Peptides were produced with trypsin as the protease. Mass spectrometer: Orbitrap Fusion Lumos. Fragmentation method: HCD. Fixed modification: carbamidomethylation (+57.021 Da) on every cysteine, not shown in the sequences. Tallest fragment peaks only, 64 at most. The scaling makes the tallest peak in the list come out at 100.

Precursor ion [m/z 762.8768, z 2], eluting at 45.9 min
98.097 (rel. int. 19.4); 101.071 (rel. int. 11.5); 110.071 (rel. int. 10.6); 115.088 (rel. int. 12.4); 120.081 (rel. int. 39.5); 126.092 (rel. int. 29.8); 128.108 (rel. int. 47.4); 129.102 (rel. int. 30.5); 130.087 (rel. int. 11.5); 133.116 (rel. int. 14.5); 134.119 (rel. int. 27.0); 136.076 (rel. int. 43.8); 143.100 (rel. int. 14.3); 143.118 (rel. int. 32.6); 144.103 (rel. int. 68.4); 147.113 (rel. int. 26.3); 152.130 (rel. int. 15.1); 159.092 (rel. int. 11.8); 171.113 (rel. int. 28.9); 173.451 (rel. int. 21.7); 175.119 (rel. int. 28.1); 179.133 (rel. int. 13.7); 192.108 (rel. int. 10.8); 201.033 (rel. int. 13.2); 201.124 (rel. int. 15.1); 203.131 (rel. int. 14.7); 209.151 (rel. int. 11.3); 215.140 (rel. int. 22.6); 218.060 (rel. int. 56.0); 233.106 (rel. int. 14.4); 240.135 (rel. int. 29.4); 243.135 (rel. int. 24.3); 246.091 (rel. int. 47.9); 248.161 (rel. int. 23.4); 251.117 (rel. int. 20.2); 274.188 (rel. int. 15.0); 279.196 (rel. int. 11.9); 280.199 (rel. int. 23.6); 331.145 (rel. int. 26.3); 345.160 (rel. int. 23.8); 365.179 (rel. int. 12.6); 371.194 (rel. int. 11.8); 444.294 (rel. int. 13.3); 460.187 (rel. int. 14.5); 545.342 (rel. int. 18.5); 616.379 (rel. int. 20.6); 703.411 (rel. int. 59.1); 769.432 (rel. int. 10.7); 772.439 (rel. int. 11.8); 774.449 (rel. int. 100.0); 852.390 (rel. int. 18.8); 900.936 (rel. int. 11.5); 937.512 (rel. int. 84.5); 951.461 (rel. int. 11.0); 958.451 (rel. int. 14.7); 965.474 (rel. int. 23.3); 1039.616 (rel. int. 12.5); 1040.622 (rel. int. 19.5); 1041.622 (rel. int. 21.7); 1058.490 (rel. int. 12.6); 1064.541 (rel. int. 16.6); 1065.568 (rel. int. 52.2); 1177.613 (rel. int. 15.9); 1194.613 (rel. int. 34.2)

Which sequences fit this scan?
1. GCLEQYASATGIVR | 99%

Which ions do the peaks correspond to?
774.449 → y8
937.512 → y9
703.411 → y7
218.060 → b2
1065.568 → y10
136.076 → immonium Y
1194.613 → y11
175.119 → y1
331.145 → b3
616.379 → y6
545.342 → y5
274.188 → y2
460.187 → b4
444.294 → y4
371.194 → int LEQ
101.071 → immonium Q
Probable second peptide in the scan: MNVLVINCGSSSLK (2+, m/z 761.39): y1 147.113, b2 246.091, b3 345.160, y8 852.390, y9 965.474, y10 1064.541